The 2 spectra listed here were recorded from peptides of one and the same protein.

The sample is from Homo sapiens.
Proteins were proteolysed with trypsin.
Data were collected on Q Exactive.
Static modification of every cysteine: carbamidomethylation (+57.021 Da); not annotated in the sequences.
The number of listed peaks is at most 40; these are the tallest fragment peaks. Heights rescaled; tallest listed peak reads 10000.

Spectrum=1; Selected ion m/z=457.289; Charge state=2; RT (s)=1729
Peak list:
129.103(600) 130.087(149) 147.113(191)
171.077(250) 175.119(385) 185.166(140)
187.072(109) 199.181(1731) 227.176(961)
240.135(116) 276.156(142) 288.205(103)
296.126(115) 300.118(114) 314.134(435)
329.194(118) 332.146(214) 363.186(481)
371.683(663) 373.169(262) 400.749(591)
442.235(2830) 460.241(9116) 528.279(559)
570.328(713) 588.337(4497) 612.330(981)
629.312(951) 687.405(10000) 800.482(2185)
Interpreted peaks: 147.113 (y1) | 276.156 (y2) | 363.186 (y3) | 460.241 (y4) | 588.337 (y5) | 687.405 (y6) | 800.482 (y7) | 400.749 (y7++) | 227.176 (b2) | 129.103 (y1-H2O) | 130.087 (y1-NH3) | 442.235 (y4-H2O) | 570.328 (y5-H2O) | 199.181 (a2) | 296.126 (internal-PSE-H2O) | 314.134 (internal-PSE)
Proposed peptide: LLVKPSEK, probability 99%

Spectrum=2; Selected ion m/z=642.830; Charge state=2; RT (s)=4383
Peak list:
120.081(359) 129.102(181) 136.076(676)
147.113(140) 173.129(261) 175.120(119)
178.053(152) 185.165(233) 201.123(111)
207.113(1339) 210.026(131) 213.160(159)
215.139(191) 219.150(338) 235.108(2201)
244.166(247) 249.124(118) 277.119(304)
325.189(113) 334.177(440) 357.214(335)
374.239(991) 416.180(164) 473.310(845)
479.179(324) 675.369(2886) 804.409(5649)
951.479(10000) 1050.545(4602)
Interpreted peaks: 147.113 (y1) | 374.239 (y3) | 473.310 (y4) | 675.369 (y6) | 804.409 (y7) | 951.479 (y8) | 1050.545 (y9) | 235.108 (b2) | 334.177 (b3) | 129.102 (y1-H2O) | 357.214 (y3-NH3) | 207.113 (a2) | 249.124 (internal-FE-CO) | 277.119 (internal-FE) | 416.180 (internal-SDVN) | 479.179 (internal-FESD) | 120.081 (F immonium) | 136.076 (Y immonium)
Proposed peptide: YAVFESDVNLK, probability 99%

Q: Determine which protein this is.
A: Platelet glycoprotein 4 (CD36, P16671).

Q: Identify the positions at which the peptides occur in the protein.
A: YAVFESDVNLK (276-286), LLVKPSEK (391-398).

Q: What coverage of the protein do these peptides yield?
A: 4% of the sequence (19 out of 472 residues).